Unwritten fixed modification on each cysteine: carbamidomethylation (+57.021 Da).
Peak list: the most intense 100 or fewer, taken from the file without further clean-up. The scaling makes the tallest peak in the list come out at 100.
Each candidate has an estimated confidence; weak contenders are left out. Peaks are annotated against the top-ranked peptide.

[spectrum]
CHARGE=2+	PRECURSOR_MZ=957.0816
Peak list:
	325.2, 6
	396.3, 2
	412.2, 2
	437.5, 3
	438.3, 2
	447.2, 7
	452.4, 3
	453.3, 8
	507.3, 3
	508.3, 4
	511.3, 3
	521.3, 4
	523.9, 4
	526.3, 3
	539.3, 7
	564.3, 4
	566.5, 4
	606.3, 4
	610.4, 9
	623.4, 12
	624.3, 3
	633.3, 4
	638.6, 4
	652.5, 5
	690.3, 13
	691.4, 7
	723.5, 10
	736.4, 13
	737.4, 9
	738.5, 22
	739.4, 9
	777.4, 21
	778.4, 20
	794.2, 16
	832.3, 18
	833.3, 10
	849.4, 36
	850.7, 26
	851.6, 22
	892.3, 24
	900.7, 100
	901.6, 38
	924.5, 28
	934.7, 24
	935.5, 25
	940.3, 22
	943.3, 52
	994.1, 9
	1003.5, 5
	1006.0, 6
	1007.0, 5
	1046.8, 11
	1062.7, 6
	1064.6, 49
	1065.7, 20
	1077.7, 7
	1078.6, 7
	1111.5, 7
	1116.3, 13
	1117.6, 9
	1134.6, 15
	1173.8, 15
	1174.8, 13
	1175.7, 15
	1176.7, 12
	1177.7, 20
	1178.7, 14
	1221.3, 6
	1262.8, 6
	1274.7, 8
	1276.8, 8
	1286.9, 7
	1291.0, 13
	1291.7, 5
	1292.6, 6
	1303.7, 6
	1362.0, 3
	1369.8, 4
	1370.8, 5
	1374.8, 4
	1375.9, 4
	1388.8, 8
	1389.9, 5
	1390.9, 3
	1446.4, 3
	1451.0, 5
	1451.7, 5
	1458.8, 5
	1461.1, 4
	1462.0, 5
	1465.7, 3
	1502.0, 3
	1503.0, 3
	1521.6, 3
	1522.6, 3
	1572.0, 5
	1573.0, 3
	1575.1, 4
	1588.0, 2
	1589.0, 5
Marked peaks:
b3-H2O 325.2
a4 412.2
a5 511.3
b5-H2O 521.3
b5 539.3
y5-H2O 606.3
a6 610.4
y7 794.2
y17(2+) 900.7
y10 1077.7
y13 1374.8
y13 iso1 1375.9
Leading candidate: ITQPVVVVAIVGLYRTGK
Probability: 99%
Alternatives: nothing close
PTMs: none
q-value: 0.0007
Neutral mass: 1912.149 Da

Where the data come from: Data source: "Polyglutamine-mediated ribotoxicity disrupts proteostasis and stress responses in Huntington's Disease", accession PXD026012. Species listed for the study: Homo sapiens and Mus musculus. Enzyme used for proteolysis: trypsin. Fragment tolerance: 0.5 m/z.